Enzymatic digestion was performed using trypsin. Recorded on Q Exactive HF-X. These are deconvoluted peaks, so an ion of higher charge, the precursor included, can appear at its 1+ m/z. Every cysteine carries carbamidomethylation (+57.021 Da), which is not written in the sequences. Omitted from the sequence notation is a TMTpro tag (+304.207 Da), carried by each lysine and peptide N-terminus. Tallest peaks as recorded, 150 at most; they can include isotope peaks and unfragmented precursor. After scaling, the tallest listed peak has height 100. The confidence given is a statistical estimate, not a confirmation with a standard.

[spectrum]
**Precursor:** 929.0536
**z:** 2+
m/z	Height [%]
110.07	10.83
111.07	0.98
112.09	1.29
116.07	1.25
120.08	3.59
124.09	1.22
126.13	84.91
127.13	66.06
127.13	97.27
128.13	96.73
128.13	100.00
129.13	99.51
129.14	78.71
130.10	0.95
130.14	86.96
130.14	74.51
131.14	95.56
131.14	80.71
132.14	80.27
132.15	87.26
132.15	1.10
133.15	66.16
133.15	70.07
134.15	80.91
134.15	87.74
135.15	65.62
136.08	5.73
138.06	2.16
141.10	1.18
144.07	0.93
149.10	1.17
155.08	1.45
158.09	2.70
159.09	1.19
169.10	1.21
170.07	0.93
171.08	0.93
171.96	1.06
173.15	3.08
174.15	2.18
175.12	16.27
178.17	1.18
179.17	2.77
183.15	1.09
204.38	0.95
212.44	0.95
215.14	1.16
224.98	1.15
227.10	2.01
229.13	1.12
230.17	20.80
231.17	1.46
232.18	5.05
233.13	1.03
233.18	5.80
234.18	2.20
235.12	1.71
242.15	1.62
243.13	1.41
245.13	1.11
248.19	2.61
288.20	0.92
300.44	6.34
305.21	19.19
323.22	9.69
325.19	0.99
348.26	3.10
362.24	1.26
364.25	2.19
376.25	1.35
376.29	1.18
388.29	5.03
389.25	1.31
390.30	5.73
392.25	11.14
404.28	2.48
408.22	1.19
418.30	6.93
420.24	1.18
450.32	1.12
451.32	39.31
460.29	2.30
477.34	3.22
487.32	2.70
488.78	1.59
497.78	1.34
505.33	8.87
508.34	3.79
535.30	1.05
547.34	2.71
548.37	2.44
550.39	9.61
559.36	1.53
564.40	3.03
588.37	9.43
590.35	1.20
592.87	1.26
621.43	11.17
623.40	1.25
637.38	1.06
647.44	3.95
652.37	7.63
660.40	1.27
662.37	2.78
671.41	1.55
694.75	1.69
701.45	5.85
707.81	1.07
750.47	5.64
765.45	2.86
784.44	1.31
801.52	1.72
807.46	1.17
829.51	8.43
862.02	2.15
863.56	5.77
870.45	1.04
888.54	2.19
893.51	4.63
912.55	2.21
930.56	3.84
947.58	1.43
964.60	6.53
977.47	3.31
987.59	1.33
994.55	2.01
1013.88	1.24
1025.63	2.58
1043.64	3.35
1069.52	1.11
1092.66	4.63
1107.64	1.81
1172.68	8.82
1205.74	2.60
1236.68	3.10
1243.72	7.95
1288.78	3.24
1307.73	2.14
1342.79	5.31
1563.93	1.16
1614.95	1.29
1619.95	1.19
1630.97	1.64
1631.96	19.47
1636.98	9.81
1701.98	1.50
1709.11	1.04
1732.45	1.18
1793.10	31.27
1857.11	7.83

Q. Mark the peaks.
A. 126.13 reporter ion, 127.13 reporter ion, 127.13 reporter ion, 128.13 reporter ion, 128.13 reporter ion, 129.13 reporter ion, 129.14 reporter ion, 130.14 reporter ion, 130.14 reporter ion, 131.14 reporter ion, 131.14 reporter ion, 132.14 reporter ion, 132.15 reporter ion, 132.15 reporter ion, 133.15 reporter ion, 133.15 reporter ion, 134.15 reporter ion, 134.15 reporter ion, 135.15 reporter ion, 305.21 intact tag, 364.25 a1, 392.25 b1, 451.32 y1, 477.34 a2, 487.32 b2-H2O, 505.33 b2, 550.39 y2, 588.37 b3-CH4SO, 621.43 y3, 652.37 b3, 701.45 b4-CH4SO, 750.47 y4, 765.45 b4, 829.51 b5-CH4SO, 863.56 y5, 893.51 b5, 930.56 b6-CH4SO, 947.58 y6-NH3, 964.60 y6, 994.55 b6, 1043.64 b7-CH4SO, 1092.66 y7, 1107.64 b7, 1172.68 b8-CH4SO, 1205.74 y8, 1236.68 b8, 1243.72 b9-CH4SO, 1288.78 y9-CH4SO, 1307.73 b9, 1342.79 b10-CH4SO, 1857.11 precursor

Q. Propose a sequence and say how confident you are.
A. SLM(ox)IQTLEAVK (secure)

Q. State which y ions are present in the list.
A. y1, y2, y3, y4, y5, y6, y7 and y8.

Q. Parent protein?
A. Small ribosomal subunit protein uS7m (MRPS7, Q9Y2R9), residues 109 to 119.

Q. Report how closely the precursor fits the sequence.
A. Computed m/z 929.0542, giving -0.6 ppm error.

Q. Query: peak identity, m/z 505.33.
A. It is b2 at m/z 505.33: the first 2 residues (SL), charge 1+.